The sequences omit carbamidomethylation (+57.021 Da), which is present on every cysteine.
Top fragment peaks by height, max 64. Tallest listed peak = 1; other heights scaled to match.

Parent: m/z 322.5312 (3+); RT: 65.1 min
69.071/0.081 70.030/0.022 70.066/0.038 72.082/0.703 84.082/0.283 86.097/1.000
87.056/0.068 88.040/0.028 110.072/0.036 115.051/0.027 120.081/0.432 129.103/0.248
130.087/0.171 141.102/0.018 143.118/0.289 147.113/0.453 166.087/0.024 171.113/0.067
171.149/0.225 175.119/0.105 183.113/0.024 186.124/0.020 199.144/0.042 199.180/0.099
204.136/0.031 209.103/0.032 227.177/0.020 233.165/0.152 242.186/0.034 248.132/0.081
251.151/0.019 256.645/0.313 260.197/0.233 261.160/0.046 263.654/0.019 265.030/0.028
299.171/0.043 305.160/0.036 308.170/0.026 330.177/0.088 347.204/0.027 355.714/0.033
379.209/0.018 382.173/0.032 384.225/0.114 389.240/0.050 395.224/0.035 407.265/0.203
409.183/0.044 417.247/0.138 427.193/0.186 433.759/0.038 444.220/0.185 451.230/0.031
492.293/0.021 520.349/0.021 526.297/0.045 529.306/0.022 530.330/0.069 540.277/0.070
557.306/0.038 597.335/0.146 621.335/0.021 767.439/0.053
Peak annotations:
ion	m/z
y1 +K	147.113
y3 +LE	389.240
y4 +H	526.297
y4²⁺	263.654
y5 +A	597.335
y5²⁺	299.171
y6²⁺ +I	355.714
y7 +G	767.439
y7²⁺	384.225
y8²⁺ +V	433.759
b2 +VV	199.144
y1-H2O	129.103
y1-NH3	130.087
y6-NH3²⁺	347.204
a2	171.149
internal GI-CO	143.118
internal GI	171.113
internal AH	209.103
internal HL	251.151
internal GIAH	379.209
internal AHLE	451.230
immonium V	72.082
immonium K-NH3	84.082
immonium L/I	86.097
immonium H	110.072
First choice: VVGIAHLEK (0.90); alternatively VVGIAHELK (0.05)
Monoisotopic mass: 964.5706 Da; Matched intensity: 57%; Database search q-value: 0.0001; Organism: Saccharomyces cerevisiae; Observed mass: 964.572 Da; Order not shown by the fragments: L7-E8
Probable second peptide in the scan: KGSGNIFIK, charge 3, m/z 321.86; its peaks: b2 186.124, y2 260.197, b4 330.177, y3 407.265, b5 444.220, y4 520.349, b6 557.306

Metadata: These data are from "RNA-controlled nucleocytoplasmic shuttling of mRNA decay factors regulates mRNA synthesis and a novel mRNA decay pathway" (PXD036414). Taxon: Saccharomyces cerevisiae. Sample conditions: treatment: anti-FLAG pull-down (bait Xrn1-FLAG); extract: SDS-PAGE in-gel tryptic digest. Proteolysis was carried out with trypsin. How were the spectra acquired? On Q Exactive, using HCD.